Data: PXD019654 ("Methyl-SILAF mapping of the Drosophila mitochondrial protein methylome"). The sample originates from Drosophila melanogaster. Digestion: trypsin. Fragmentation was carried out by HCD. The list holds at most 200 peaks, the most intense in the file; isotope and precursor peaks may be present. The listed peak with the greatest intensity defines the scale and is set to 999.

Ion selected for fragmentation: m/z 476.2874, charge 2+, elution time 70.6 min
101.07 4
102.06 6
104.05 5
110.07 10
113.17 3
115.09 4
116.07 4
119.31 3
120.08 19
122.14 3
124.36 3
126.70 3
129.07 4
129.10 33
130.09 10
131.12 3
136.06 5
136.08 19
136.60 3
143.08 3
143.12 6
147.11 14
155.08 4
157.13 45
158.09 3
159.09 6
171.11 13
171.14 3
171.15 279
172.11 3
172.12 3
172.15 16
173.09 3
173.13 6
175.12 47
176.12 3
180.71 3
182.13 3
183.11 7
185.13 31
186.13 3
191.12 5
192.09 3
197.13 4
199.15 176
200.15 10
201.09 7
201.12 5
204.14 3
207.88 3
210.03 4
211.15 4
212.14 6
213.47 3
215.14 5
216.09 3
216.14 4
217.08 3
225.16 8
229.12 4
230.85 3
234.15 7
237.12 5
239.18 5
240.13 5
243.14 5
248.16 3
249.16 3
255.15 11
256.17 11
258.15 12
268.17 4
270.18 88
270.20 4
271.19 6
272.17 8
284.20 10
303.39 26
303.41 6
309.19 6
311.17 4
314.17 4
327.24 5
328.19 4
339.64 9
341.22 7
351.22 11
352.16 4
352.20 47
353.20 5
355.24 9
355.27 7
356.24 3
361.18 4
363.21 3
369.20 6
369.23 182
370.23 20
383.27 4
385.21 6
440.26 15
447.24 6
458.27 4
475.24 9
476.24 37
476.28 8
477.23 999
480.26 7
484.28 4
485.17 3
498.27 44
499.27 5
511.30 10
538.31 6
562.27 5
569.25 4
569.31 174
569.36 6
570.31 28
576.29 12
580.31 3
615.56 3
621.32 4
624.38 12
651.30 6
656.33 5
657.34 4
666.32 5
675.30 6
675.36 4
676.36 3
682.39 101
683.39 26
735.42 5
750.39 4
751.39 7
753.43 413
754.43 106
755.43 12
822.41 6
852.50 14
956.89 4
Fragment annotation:
  102.06 immonium E
  143.12 internal VA-CO
  157.13 internal AL-CO
  158.09 y1-NH3
  171.11 internal VA
  171.15 a2
  172.15 a2 M+1
  173.09 internal AE-CO
  175.12 y1
  176.12 y1 M+1
  185.13 internal AL
  186.13 internal AL M+1
  199.15 b2
  200.15 b2 M+1
  201.09 internal AE
  255.15 y2-NH3
  256.17 internal ALA
  270.18 b3
  271.19 b3 M+1
  272.17 y2
  284.20 internal VAL
  314.17 internal LAE
  351.22 y3-H2O
  352.20 y3-NH3
  353.20 y3-NH3 M+1
  355.24 internal VALA
  355.27 a4
  356.24 internal VALA M+1
  369.23 y3
  370.23 y3 M+1
  383.27 b4
  385.21 internal ALAE
  480.26 y4-H2O
  498.27 y4
  499.27 y4 M+1
  569.31 y5
  570.31 y5 M+1
  682.39 y6
  683.39 y6 M+1
  735.42 y7-H2O
  753.43 y7
  754.43 y7 M+1
  755.43 y7 M+2
  852.50 y8
First choice: VVALAEPPR - 0.99
PTMs: none
Explained intensity: 56%
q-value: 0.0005
Source protein: von Willebrand factor A domain-containing protein 8 (c12.2, M9PHH0)
Location: 570-578
Protein's organism: Drosophila melanogaster
Residues whose order the peaks leave open: none